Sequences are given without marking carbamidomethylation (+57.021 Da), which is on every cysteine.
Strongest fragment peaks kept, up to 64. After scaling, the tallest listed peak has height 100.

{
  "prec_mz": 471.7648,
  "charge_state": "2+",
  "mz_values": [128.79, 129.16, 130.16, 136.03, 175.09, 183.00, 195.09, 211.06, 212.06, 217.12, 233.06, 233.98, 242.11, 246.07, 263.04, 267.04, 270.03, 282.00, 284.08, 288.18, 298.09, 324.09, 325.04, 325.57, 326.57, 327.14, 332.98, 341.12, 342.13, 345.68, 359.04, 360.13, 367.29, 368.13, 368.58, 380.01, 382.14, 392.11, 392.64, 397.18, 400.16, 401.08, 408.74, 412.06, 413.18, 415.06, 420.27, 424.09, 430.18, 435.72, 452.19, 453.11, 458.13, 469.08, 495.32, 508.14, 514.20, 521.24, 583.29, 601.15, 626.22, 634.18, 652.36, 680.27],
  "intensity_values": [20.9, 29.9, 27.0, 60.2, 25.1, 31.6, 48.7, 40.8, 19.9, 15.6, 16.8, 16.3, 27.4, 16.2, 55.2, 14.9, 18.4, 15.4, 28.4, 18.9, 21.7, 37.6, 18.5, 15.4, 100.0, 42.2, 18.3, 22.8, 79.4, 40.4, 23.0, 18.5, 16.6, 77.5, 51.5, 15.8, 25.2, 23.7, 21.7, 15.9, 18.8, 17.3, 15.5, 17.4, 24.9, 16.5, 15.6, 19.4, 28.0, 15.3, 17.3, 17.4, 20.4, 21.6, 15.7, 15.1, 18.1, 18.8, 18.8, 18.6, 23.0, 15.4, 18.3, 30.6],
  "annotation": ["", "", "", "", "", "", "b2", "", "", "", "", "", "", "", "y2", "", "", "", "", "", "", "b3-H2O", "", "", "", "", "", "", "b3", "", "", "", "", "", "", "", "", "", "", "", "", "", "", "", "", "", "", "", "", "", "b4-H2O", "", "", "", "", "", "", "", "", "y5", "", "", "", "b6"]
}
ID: HGFKPLML, strong
Share of listed intensity explained: 17%
Backbone bonds with an ion: 3 of 7
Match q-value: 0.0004
Residues the ladder does not order: H1-G2, K4-L6, M7-L8

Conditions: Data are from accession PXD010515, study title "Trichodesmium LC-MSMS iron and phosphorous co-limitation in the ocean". Taxonomy: Trichodesmium erythraeum IMS101. The sample: strain: IMS101. The proteins underwent trypsin digestion. Analysis was carried out on Orbitrap Fusion. Expect fragment mass errors of up to 0.5 m/z.